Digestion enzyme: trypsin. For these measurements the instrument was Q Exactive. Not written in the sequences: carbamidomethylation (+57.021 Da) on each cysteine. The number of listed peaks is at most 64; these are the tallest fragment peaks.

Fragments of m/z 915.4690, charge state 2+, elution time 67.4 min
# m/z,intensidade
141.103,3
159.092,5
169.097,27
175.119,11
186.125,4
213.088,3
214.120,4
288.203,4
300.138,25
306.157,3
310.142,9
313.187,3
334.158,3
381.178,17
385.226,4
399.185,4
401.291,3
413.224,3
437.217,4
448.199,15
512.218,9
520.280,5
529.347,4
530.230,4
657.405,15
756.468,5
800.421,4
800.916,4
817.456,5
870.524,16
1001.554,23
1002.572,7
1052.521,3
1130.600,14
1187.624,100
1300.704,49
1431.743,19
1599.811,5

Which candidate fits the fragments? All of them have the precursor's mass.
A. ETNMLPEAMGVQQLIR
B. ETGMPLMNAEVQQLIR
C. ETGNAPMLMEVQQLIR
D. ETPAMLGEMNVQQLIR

The peptide is ETPAMLGEMNVQQLIR (D). Per candidate, the matched b and y ions number 8 for A, 8 for B, 8 for C and 15 for D.

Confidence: 0.99
Peak assignments:
175.119 → y1+
288.203 → y2+
401.291 → y3+
529.347 → y4+
657.405 → y5+
756.468 → y6+
870.524 → y7+
1001.554 → y8+
1130.600 → y9+
1187.624 → y10+
1300.704 → y11+
1431.743 → y12+
800.421 → y14++
399.185 → b4+
530.230 → b5+
213.088 → b2-H2O+
310.142 → b3-H2O+
381.178 → b4-H2O+
512.218 → b5-H2O+
141.103 → PA-CO internal
169.097 → PA internal
186.125 → NV-CO internal
214.120 → NV internal
300.138 → PAM internal
413.224 → PAML internal
800.916 → y14++ isotope